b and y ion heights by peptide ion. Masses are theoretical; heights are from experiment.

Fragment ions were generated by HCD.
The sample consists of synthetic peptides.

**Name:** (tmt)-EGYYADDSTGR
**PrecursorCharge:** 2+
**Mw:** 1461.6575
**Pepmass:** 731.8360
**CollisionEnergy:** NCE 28
Mass	rel. int.	annotation
420.220	100.00	y4+
535.247	81.98	y5+
1043.452	64.99	b7+
928.425	58.98	b6+
359.213	27.00	b1+
1104.459	23.00	y10+
579.298	18.99	b3+
742.361	14.00	b4+
175.119	12.00	y1+
721.311	9.00	y7+
884.374	9.00	y8+
813.398	8.00	b5+
1130.484	7.00	b8+
416.234	5.00	b2+
650.274	5.00	y6+
1047.438	5.00	y9+
1231.532	5.00	b9+
1288.553	5.00	b10+
232.140	4.00	y2+

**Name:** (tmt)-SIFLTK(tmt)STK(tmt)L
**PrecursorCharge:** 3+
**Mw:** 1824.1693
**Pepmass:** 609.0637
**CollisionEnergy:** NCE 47
Mass	rel. int.	annotation
317.202	100.00	b1+
430.286	56.01	b2+
577.355	52.00	b3+
677.440	23.00	y4+
690.439	21.00	b4+
489.360	14.00	y2+
590.407	12.00	y3+
791.486	10.00	b5+
568.376	7.00	y6++
698.452	5.00	y8++
517.852	4.00	y5++
574.876	3.00	b6++
618.392	3.00	b7++
624.918	3.00	y7++
1135.745	3.00	y6+
754.994	2.00	y9++
1034.697	2.00	y5+
668.916	1.00	b8++

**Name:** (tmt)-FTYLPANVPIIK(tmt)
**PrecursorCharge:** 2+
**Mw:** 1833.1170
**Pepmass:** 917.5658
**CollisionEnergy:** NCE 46
Mass	rel. int.	annotation
478.286	100.00	b2+
377.239	68.02	b1+
641.350	66.99	b3+
376.276	49.00	y1+
754.434	37.01	b4+
699.497	36.01	y4+
489.360	33.01	y2+
602.444	5.00	y3+
1036.567	5.00	b7+
922.524	4.00	b6+
798.565	2.00	y5+
851.486	2.00	b5+

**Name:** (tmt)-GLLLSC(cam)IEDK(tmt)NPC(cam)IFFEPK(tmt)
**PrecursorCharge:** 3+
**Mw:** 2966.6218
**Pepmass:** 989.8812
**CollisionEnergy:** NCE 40
Mass	rel. int.	annotation
473.328	100.00	y2+
513.360	41.99	b3+
400.276	40.99	b2+
626.444	24.00	b4+
287.192	23.00	b1+
1230.660	20.00	b9+
376.276	18.01	y1+
851.484	16.00	b11++
896.508	14.00	y5+
713.476	12.00	b5+
873.507	12.00	b6+
602.371	11.00	y3+
749.440	10.00	y4+
1266.675	10.00	y8+
980.026	8.00	b13++
1115.633	8.00	b8+
794.463	7.00	b10++
986.591	7.00	b7+
1009.592	4.00	y6+
869.492	3.00	y10++
1036.568	3.00	b14++
1110.102	3.00	b15++
1701.961	3.00	b11+
900.010	2.00	b12++
1169.623	2.00	y7+
1380.718	2.00	y9+
1587.918	2.00	b10+
1171.600	1.00	y15++
1183.636	1.00	b16++

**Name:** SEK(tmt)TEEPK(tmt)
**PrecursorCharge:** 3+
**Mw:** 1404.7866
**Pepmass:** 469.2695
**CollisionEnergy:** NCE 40
Mass	rel. int.	annotation
473.328	100.00	y2+
376.276	60.01	y1+
237.168	22.00	y2++
574.340	22.00	b3+
217.082	16.00	b2+
602.371	9.00	y3+
675.387	6.00	b4+
804.430	6.00	b5+
595.363	4.00	y6++
287.674	3.00	b3++
731.414	3.00	y4+
832.461	1.00	y5+
933.473	1.00	b6+

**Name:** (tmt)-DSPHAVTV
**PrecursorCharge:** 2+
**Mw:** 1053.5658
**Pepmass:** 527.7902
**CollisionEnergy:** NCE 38
Mass	rel. int.	annotation
333.674	100.00	b4++
369.193	50.00	b5++
110.071	11.00	immonium H
432.229	8.00	b2+
418.727	6.00	b6++
529.282	6.00	b3+
666.341	6.00	b4+
219.134	5.00	y2+
345.197	3.00	b1+
737.378	3.00	b5+
355.695	2.00	y7++
469.251	1.00	b7++

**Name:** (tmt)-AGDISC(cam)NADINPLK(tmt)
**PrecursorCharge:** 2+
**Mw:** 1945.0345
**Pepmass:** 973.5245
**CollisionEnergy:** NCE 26
Mass	rel. int.	annotation
473.256	100.00	b3+
586.413	98.00	y3+
1133.509	77.00	b9+
813.540	66.02	y5+
1360.636	66.02	b11+
376.276	60.99	y1+
700.456	47.00	y4+
1473.793	35.01	y11+
1246.594	27.00	b10+
928.567	18.01	y6+
1570.773	17.00	b13+
301.207	16.00	b1+
673.372	16.00	b5+
1018.482	15.00	b8+
586.340	14.00	b4+
947.445	14.00	b7+
833.402	11.00	b6+
999.604	11.00	y7+
1113.646	9.00	y8+
1273.677	8.00	y9+
358.229	6.00	b2+
1645.842	6.00	y13+
1588.820	5.00	y12+
489.360	4.00	y2+
1457.689	3.00	b12+

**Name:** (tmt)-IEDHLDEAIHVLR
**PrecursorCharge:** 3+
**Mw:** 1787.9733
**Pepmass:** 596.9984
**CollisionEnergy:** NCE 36
Mass	rel. int.	annotation
587.324	100.00	b3+
952.521	64.01	y8+
362.695	56.98	b4++
476.750	52.98	b6++
724.383	35.01	b4+
524.330	33.01	y4+
541.272	30.00	b7++
576.790	29.00	b8++
837.494	28.00	y7+
708.452	22.00	y6+
175.119	21.00	y1+
637.414	20.00	y5+
1065.605	16.00	y9+
387.271	13.00	y3+
262.669	12.00	y4++
288.203	9.00	y2+
472.297	9.00	b2+
343.254	7.00	b1+
419.237	7.00	b5++
1265.657	5.00	b9+
1152.573	4.00	b8+
533.306	3.00	y9++
601.836	3.00	y10++
633.332	2.00	b9++
807.938	2.00	b12++
701.862	1.00	b10++
1081.536	1.00	b7+